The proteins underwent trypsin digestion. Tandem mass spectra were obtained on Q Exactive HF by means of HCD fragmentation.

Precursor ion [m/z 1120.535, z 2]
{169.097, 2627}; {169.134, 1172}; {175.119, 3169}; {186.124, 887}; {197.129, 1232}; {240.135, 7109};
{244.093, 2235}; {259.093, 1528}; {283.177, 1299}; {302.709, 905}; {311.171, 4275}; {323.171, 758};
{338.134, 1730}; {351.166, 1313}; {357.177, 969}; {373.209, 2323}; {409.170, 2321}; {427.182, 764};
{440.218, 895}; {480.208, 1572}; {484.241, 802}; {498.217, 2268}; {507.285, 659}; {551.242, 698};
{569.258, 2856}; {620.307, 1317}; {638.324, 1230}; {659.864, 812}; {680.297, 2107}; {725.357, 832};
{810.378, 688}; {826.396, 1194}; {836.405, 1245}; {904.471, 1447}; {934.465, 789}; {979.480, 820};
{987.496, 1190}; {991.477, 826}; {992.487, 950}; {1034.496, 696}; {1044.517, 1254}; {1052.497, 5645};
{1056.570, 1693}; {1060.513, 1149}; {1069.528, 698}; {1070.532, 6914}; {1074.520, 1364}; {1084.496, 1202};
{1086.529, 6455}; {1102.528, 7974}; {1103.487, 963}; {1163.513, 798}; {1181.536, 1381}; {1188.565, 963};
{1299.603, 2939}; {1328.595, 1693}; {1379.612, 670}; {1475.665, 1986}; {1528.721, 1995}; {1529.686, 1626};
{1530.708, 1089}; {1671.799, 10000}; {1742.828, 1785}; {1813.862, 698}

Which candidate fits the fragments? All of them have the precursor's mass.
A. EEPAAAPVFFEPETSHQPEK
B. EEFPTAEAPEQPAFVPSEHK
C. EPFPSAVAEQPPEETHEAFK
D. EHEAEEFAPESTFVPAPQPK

EEPAAAPVFFEPETSHQPEK, option A. Matching the b and y ions to the spectrum gives 18 for A, 2 for B, 0 for C and 1 for D.

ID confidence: 0.99
Assignments: 240.135 [PAA internal], 259.093 [b2], 311.171 [PAAA internal], 338.134 [b3-H2O], 373.209 [y3], 409.170 [b4-H2O], 427.182 [b4], 480.208 [b5-H2O], 484.241 [y4-NH3], 498.217 [b5], 551.242 [b6-H2O], 569.258 [b6], 620.307 [y5-H2O], 638.324 [y5], 680.297 [PETSHQ internal], 725.357 [y6], 826.396 [y7], 836.405 [y14++], 934.465 [y17-NH3++], 991.477 [y18++], 1034.496 [y9-H2O], 1052.497 [y9], 1163.513 [y10-H2O], 1181.536 [y10], 1188.565 [b11], 1328.595 [y11], 1475.665 [y12], 1671.799 [y14], 1742.828 [y15], 1813.862 [y16]